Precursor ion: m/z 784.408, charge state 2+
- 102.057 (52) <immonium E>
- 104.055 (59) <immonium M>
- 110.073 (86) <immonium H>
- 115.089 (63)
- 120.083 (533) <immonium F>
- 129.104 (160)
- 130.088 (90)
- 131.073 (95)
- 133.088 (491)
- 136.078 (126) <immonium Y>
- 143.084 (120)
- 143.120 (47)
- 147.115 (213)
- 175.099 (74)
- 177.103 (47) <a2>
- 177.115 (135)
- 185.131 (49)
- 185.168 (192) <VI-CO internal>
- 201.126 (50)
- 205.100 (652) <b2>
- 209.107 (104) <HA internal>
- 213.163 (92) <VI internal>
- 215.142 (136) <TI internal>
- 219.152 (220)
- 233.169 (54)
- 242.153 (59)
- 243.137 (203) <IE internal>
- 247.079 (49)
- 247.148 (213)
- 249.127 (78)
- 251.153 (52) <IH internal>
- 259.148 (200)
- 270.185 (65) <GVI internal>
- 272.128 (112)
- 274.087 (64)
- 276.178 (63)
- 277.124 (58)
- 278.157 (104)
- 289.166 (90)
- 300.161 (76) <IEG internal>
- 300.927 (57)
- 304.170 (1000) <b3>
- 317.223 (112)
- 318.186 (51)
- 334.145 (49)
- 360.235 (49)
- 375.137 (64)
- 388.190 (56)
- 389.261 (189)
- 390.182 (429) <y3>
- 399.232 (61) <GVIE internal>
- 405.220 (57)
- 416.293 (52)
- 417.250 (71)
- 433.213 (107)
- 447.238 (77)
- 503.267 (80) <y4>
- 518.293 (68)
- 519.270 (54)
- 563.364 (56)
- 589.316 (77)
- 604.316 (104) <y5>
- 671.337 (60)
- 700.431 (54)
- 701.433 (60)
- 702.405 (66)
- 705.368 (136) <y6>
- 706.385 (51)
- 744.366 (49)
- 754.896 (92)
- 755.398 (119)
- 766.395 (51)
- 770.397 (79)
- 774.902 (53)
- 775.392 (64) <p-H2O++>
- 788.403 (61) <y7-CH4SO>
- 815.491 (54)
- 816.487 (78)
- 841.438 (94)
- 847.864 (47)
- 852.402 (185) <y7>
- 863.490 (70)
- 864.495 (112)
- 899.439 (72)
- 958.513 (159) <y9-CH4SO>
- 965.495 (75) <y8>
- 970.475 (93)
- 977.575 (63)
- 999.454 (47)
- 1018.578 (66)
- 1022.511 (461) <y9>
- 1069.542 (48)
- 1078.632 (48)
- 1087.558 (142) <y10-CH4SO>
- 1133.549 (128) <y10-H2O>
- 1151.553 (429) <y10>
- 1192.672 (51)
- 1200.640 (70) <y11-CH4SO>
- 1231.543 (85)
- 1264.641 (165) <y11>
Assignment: FGVIEGLM[Oxidation]TTIHAY 99%
Calculated mass: 1566.7752 Da; Explained intensity: 51%; Bond coverage: 10 of 13; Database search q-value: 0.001; Protein: Glyceraldehyde-3-phosphate dehydrogenase (gap, A0A2R7ZY66); Measured neutral mass: 1566.801 Da; Stretches of unproven order: F1-G2, H12-Y14

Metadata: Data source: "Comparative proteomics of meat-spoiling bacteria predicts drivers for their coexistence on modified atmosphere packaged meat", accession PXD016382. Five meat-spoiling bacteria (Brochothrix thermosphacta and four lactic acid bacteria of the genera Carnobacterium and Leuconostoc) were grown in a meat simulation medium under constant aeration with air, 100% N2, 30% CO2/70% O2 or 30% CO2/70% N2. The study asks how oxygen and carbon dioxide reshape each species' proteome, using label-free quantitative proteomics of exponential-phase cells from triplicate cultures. Sample conditions: material: bacterial cells; medium: meat simulation medium; time: exponential growth phase. Cleaved with trypsin. Tandem mass spectra were obtained on Q Exactive HF-X by means of HCD fragmentation.